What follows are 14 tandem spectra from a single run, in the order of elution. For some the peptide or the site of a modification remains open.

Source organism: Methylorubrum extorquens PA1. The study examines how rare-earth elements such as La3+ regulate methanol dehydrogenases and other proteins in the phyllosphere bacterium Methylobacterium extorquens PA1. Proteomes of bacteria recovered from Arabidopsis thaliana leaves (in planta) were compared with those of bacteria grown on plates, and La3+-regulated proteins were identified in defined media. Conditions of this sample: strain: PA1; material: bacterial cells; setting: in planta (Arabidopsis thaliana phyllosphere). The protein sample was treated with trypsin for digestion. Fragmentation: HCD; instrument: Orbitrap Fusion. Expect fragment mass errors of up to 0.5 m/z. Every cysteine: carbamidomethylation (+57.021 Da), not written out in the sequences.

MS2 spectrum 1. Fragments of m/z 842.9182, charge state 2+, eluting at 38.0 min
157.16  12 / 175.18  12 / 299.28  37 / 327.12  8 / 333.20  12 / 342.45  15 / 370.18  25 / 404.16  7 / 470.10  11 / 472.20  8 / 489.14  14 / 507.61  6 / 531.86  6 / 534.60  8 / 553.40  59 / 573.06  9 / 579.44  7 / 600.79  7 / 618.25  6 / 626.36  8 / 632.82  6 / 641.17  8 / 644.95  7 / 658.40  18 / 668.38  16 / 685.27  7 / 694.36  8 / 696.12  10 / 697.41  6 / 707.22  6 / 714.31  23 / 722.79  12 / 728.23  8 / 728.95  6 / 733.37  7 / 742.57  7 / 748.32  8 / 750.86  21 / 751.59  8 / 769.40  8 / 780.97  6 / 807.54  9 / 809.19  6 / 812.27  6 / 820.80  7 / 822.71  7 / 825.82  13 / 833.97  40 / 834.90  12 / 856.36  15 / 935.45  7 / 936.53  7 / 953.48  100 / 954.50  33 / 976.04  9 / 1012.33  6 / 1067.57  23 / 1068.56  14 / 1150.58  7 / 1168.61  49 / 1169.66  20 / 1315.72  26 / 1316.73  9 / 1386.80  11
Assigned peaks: [(175.18, "y1 +R"), (553.40, "y4 +SYK"), (668.38, "y5 +N(deam)"), (769.40, "y6 +T"), (856.36, "y7 +S"), (953.48, "y8 +P"), (1067.57, "y9 +N"), (1168.61, "y10 +T"), (1315.72, "y11 +F"), (658.40, "y11++"), (1386.80, "y12 +A"), (750.86, "y13++ +N"), (807.54, "y14++ +L"), (299.28, "b3 +ALN"), (370.18, "b4 +A"), (618.25, "b6 +FT"), (935.45, "y8-H2O"), (1150.58, "y10-H2O"), (157.16, "a2 or y1-H2O"), (833.97, "parent-H2O++"), (954.50, "y8 13C"), (1068.56, "y9 13C"), (1169.66, "y10 13C"), (1316.73, "y11 13C")]
Candidate: ALNAFTNPSTN(deam)SYKR (0.99)
Mods: deamidation on N11; Precursor error: +0.1 ppm; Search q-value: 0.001; Taxon: Methylorubrum extorquens

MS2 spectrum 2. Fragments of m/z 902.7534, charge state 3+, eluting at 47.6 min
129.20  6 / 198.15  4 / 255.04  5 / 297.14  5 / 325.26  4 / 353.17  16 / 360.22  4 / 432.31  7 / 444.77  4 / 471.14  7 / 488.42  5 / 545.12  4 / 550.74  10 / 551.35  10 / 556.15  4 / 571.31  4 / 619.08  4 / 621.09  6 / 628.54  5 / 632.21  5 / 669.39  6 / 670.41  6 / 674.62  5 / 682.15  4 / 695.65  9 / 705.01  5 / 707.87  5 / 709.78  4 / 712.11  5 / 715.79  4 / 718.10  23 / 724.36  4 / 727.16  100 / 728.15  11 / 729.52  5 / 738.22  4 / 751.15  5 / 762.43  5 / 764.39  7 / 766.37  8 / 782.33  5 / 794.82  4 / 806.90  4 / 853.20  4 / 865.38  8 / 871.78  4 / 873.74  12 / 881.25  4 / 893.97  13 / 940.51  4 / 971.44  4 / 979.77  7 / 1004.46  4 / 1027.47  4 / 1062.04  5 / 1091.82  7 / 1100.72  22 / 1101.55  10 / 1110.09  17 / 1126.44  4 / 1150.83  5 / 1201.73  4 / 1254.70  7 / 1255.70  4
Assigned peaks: [(432.31, "y3 +CPR"), (1100.72, "y10"), (550.74, "y10++"), (1201.73, "y11 +T"), (727.16, "y14++ +PPG"), (762.43, "y15++ +A"), (360.22, "b3 +(carb)-TQS"), (1254.70, "b12"), (881.25, "b18++"), (718.10, "y14-H2O++"), (1101.55, "y10 13C"), (1255.70, "b12 13C")]
Candidate: (carb)-TQSEPAKPGDEAPPGTPGTGENLCPR (0.40)

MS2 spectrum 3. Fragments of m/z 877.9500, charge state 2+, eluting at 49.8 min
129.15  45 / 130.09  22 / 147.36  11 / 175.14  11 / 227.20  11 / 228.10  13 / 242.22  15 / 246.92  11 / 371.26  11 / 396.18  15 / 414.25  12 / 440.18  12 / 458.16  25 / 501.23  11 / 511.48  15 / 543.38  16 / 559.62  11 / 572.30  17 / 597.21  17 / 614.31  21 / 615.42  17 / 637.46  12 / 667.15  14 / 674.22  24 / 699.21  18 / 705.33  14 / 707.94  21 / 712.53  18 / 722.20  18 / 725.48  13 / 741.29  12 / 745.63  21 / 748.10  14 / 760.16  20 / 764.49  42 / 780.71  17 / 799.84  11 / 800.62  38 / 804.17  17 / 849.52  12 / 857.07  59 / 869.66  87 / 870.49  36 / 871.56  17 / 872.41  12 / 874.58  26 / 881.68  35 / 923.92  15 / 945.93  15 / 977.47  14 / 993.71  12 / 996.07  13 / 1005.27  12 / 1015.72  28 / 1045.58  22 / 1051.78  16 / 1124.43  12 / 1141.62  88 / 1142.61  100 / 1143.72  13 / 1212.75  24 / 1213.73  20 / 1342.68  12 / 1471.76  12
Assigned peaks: [(147.36, "y1 +K"), (674.22, "y7"), (745.63, "y8 +A"), (874.58, "y9 +E"), (1141.62, "y12 +PGL"), (1212.75, "y13 +A"), (414.25, "b3 +(carb)-LKE"), (543.38, "b4 +E"), (614.31, "b5 +A"), (881.68, "b8 +PGL"), (993.71, "b9-NH3"), (129.15, "a1"), (1213.73, "y13 13C")]
Candidate: (carb)-LKEEAPGLEAAQGEAAK (0.75)

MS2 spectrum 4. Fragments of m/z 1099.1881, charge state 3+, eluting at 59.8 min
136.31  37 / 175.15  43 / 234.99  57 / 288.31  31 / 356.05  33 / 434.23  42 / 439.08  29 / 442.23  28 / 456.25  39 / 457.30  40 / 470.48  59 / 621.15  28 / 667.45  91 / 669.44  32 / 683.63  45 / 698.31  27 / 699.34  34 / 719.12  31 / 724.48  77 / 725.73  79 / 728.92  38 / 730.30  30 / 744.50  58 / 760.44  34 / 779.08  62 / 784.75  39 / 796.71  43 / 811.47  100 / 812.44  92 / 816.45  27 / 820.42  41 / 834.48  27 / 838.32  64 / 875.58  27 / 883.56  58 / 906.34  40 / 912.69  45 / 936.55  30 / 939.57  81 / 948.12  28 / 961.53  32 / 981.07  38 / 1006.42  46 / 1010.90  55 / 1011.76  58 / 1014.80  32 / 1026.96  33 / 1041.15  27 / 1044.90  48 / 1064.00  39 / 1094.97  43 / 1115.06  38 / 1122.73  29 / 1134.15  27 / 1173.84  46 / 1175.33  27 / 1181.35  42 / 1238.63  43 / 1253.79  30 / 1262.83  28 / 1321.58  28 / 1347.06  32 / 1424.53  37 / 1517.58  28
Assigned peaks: [(175.15, "y1 +R"), (288.31, "y2 +L"), (456.25, "y4 +PA"), (667.45, "y6 +PN"), (724.48, "y7 +G"), (811.47, "y8 +S"), (939.57, "y9 +Q"), (470.48, "y9++"), (1173.84, "y11 +YA"), (730.30, "y14++ +AQS"), (1181.35, "y22++"), (1424.53, "y26++"), (1011.76, "y28+++ +GQ"), (1134.15, "b20-H2O++"), (136.31, "Imm-Y")]
Candidate: VYGQQQVMAHQMSISM(ox)AQSYAQSGPNPALR isolated at M+1 (0.90)
Mods: oxidation on M16; Taxon: Methylorubrum extorquens

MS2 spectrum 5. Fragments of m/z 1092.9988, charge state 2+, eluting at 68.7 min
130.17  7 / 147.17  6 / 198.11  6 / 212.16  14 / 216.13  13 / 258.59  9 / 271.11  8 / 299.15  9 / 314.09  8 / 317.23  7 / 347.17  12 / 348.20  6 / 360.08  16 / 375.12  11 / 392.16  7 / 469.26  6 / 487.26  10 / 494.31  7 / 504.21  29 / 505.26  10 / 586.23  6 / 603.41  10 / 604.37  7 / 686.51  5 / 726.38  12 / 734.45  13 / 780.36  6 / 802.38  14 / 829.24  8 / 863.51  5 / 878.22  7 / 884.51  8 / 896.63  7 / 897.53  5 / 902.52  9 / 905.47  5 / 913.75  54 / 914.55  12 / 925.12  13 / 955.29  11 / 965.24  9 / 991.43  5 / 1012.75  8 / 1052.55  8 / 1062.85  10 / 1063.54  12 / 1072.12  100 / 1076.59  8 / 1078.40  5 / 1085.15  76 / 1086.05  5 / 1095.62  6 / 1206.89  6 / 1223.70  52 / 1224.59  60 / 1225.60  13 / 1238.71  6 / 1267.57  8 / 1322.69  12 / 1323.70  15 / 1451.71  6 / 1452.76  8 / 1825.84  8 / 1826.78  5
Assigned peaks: -
Candidate: no peptide assigned

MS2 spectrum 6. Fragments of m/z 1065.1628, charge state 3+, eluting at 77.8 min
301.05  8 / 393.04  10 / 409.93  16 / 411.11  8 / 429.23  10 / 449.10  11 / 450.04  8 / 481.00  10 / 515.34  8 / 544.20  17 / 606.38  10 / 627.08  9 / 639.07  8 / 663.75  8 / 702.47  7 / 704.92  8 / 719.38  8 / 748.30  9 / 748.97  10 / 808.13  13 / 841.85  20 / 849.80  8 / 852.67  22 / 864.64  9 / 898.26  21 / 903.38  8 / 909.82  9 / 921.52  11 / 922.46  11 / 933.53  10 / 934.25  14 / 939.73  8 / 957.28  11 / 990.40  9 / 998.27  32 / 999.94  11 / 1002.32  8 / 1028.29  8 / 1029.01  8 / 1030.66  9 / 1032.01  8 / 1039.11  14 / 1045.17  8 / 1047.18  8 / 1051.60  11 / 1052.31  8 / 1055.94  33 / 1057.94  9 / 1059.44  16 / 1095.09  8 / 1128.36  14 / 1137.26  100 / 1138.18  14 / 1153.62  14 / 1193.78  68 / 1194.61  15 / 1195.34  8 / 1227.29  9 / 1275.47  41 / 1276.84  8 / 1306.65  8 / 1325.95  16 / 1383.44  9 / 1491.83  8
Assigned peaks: [(1153.62, "y13"), (748.30, "y15++ +WR"), (841.85, "y17++ +GE"), (898.26, "y18++ +L"), (933.53, "y19++ +A"), (998.27, "y20++ +E"), (1055.94, "y21++ +D"), (1137.26, "y22++ +Y"), (1193.78, "y23++ +I"), (1275.47, "y24++ +Y"), (1325.95, "y25++ +T"), (1383.44, "y26++ +D"), (429.23, "b4"), (544.20, "b5 +D"), (808.13, "b7 +TY"), (921.52, "b8 +I"), (849.80, "b15++"), (903.38, "b8-H2O"), (1059.44, "parent-H2O+++")]
Candidate: PDTDDTYIYDEALGEWRPAGAAAETPAARA (0.90)
Mods: none; Precursor error: +0.9 ppm; Taxon: Methylorubrum extorquens

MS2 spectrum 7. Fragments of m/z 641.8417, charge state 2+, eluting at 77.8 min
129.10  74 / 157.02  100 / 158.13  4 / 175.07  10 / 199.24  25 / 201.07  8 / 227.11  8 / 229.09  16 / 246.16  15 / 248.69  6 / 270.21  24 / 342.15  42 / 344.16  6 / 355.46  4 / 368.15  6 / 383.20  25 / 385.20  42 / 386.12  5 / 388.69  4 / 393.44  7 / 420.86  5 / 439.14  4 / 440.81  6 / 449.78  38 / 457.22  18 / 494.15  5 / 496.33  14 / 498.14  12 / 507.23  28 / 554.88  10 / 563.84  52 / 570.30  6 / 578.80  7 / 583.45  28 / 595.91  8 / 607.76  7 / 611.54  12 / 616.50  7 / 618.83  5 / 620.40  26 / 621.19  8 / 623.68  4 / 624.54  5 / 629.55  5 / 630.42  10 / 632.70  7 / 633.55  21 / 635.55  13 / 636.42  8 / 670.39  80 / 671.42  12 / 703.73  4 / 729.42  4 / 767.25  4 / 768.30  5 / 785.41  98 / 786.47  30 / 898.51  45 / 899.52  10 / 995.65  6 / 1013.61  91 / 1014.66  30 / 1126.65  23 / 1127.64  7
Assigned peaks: [(175.07, "y1 +R"), (246.16, "y2 +A"), (383.20, "y3 +H"), (496.33, "y4 +L"), (583.45, "y5 +S"), (670.39, "y6 +S"), (785.41, "y7 +D"), (393.44, "y7++"), (898.51, "y8 +L"), (449.78, "y8++"), (1013.61, "y9 +D"), (507.23, "y9++"), (1126.65, "y10 +L"), (563.84, "y10++"), (157.02, "b1 +(carb)-L"), (270.21, "b2 +L"), (385.20, "b3 +D"), (229.09, "y2-NH3"), (768.30, "y7-NH3"), (440.81, "y8-H2O++"), (995.65, "y9-H2O"), (129.10, "a1"), (554.88, "b10++ or y10-H2O++"), (386.12, "b3 13C"), (671.42, "y6 13C"), (786.47, "y7 13C"), (899.52, "y8 13C"), (1014.66, "y9 13C"), (1127.64, "y10 13C")]
Candidate: (carb)-LLDLDSSLHAR (0.85)
Mods: carbamylation on the N-terminus; Precursor error: +0.9 ppm; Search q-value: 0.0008

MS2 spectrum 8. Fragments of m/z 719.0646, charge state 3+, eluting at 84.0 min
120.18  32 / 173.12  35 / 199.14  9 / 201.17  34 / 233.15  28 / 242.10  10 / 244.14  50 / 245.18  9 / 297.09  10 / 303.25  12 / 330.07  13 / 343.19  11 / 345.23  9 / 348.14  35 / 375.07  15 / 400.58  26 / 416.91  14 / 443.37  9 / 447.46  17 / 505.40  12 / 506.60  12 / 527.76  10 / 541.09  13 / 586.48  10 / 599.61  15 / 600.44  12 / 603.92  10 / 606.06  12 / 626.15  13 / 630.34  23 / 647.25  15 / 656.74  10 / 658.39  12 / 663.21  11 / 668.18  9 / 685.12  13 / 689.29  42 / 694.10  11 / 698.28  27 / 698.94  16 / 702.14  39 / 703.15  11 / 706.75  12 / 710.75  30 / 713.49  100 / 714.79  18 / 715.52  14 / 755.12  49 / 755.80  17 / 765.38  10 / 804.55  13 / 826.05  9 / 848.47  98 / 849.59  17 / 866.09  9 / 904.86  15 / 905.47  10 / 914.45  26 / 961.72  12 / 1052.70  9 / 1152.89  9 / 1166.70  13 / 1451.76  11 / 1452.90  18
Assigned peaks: [(244.14, "y2 +PK"), (343.19, "y3 +V"), (713.49, "y7"), (914.45, "y10 +GSG"), (626.15, "y13++ +SLH"), (698.28, "y15++ +SG"), (755.12, "y16++ +L"), (804.55, "y17++ +V"), (904.86, "y19++ +IS"), (201.17, "b2 +SL"), (348.14, "b3 +F"), (647.25, "b6 +ISV"), (689.29, "y15-H2O++"), (330.07, "b3-H2O"), (173.12, "a2"), (120.18, "Imm-F")]
Candidate: SLFISVLSGSLHGSGN(deam)GVVVPK (0.65)

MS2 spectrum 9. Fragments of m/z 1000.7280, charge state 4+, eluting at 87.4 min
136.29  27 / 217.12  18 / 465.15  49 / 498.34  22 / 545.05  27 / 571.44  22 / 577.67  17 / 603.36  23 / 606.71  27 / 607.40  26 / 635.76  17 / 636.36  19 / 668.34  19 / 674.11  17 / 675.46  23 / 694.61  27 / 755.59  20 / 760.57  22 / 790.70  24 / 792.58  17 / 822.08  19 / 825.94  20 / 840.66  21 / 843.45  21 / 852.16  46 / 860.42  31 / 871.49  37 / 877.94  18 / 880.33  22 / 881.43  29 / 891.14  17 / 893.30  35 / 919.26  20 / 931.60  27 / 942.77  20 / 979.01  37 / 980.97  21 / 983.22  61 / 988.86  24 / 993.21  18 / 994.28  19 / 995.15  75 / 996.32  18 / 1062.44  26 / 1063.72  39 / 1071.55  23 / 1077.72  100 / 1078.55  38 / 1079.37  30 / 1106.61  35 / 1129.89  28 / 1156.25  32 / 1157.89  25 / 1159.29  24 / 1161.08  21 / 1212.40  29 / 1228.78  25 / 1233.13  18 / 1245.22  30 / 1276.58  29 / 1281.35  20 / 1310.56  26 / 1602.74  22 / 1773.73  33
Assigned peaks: [(860.42, "y7"), (931.60, "y8 +A"), (994.28, "y19++"), (1077.72, "y21++ +PA"), (1233.13, "y23++ +M(ox)Y"), (1276.58, "y24++ +S"), (465.15, "b4"), (1106.61, "b10"), (843.45, "y7-NH3"), (136.29, "Imm-Y")]
Candidate: VTYTPGQPYVGATLSM(ox)YPAPGSHGGMGN(deam)FIAWDNLQGK (0.45); VTYTPGQPYVGATLSMYPAPGSHGGM(ox)GNFIAWDNLQGK isolated at M+1 (0.05)

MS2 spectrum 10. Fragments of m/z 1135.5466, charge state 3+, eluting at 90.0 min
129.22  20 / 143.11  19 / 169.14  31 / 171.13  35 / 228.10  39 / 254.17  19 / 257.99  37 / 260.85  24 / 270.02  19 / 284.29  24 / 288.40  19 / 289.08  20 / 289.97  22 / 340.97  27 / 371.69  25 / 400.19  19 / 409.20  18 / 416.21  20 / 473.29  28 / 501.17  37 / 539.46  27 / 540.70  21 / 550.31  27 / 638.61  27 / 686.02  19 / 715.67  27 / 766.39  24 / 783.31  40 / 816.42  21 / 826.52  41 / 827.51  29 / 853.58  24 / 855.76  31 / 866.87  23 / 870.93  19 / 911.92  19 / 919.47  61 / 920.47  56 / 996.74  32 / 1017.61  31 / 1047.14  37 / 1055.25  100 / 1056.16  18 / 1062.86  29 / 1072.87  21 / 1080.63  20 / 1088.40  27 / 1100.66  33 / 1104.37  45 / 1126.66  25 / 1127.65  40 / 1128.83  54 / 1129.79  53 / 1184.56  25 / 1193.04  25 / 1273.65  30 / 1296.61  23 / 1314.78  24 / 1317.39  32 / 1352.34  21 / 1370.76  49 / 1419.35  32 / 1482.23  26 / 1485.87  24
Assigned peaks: [(289.08, "y2 +NR"), (539.46, "y4 +HI"), (826.52, "y7 +STV"), (996.74, "y9 +GL"), (1127.65, "y10 +M"), (1370.76, "y13 +GDA"), (686.02, "y13++"), (1055.25, "y20++"), (1128.83, "y21++ +F"), (1193.04, "y22++ +E"), (911.92, "y25+++ +TSC"), (171.13, "b2 +AV"), (228.10, "b3 +G"), (1017.61, "b19++"), (1296.61, "y12-NH3"), (143.11, "a2")]
Candidate: AVGLTNDTSCEFPITQADLGDAMGLSTVHINR isolated at M+1 (0.50); AVGLTN(deam)DTSCEFPITQADLGDAMGLSTVHINR (0.25); AVGLTNDTSCEFPITQ(deam)ADLGDAMGLSTVHINR (0.05)
Taxon: Methylorubrum extorquens

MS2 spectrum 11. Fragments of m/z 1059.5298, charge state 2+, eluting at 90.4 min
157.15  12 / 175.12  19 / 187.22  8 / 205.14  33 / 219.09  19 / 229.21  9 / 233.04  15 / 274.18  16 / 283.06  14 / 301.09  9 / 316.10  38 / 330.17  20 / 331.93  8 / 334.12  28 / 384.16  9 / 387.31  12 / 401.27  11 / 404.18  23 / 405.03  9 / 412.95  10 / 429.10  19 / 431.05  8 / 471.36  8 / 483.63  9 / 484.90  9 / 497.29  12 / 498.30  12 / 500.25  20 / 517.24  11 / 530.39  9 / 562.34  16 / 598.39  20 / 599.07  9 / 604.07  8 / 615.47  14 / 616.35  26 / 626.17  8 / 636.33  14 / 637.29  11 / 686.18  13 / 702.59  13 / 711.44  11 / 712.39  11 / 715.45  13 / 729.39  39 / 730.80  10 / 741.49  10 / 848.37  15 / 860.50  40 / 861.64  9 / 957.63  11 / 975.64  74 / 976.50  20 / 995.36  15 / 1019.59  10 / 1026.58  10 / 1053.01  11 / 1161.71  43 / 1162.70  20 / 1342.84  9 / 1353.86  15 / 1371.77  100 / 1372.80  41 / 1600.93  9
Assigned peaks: [(175.12, "y1 +R"), (274.18, "y2 +V"), (387.31, "y3 +I"), (500.25, "y4 +L"), (615.47, "y5 +D"), (860.50, "y8 +GTS"), (975.64, "y9 +N(deam)"), (1161.71, "y10 +W"), (1371.77, "y12 +PI"), (233.04, "b2 +TM"), (334.12, "b3 +T"), (562.34, "b5 +ID"), (157.15, "y1-H2O"), (598.39, "y5-NH3"), (316.10, "b3-H2O"), (729.39, "b7-H2O"), (205.14, "a2"), (861.64, "y8 13C"), (976.50, "y9 13C"), (1162.70, "y10 13C"), (1372.80, "y12 13C")]
Candidate: TMTIDGQPIWN(deam)GTSDLIVR (0.99)
Mods: deamidation on N11; Precursor error: -0.6 ppm; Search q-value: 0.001

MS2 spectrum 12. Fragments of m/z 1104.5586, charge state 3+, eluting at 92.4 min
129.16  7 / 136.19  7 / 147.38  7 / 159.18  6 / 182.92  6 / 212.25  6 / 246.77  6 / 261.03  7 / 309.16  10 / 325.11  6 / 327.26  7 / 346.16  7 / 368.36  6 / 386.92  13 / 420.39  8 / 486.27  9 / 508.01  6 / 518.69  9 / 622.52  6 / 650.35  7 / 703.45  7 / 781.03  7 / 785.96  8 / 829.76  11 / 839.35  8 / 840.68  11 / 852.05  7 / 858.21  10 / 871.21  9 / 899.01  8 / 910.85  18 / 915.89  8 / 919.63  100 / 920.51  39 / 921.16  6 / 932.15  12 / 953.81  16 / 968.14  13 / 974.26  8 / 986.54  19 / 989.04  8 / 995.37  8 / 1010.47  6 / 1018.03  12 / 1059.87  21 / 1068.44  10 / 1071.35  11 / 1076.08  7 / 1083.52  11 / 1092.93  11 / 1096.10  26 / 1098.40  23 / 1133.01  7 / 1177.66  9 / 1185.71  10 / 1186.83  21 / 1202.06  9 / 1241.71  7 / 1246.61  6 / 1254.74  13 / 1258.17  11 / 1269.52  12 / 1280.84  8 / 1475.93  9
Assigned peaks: -
Candidate: no confident match

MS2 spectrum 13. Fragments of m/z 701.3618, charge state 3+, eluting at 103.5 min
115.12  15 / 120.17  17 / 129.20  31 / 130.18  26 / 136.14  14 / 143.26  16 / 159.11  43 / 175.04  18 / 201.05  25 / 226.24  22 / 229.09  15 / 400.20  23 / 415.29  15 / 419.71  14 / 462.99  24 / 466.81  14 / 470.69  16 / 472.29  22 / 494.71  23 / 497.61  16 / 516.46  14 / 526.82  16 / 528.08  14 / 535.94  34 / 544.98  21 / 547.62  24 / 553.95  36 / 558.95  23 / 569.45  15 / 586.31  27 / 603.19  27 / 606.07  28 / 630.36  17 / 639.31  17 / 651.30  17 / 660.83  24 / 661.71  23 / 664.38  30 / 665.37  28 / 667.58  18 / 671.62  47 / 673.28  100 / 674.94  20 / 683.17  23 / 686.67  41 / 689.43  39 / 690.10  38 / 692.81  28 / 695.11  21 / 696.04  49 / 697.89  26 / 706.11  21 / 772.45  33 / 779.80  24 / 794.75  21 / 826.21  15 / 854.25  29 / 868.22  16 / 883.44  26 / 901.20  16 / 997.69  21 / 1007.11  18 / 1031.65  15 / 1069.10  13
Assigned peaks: [(175.04, "y1 +R"), (586.31, "y5"), (673.28, "y6 +S"), (772.45, "y7 +V"), (136.14, "b2++ +(carb)-VK"), (400.20, "b3 +E"), (229.09, "b4++ +G"), (1031.65, "b9"), (516.46, "b9++"), (472.29, "y4-NH3"), (639.31, "b6-NH3"), (115.12, "a1"), (120.17, "Imm-F"), (159.11, "Imm-W")]
Candidate: (carb)-VKEGQAFIDWLVSPEGQR (0.85)
Mods: carbamylation on the N-terminus; Precursor error: +2.1 ppm; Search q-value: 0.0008

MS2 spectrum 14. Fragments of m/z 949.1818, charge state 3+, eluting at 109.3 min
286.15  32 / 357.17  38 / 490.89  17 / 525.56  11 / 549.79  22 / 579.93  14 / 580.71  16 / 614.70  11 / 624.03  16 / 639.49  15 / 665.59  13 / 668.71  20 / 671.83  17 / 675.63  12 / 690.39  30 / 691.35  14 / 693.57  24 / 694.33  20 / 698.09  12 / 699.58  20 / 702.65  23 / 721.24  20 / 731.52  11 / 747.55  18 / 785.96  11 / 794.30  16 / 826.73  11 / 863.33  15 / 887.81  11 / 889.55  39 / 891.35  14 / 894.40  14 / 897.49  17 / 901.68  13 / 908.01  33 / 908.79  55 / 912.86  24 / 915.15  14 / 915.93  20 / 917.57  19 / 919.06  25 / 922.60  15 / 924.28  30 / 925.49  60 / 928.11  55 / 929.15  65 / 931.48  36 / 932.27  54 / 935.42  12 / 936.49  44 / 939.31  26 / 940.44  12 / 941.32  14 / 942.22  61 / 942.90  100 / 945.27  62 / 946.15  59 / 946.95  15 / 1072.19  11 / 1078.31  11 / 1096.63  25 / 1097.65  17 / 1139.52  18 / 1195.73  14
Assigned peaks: -
Candidate: not identified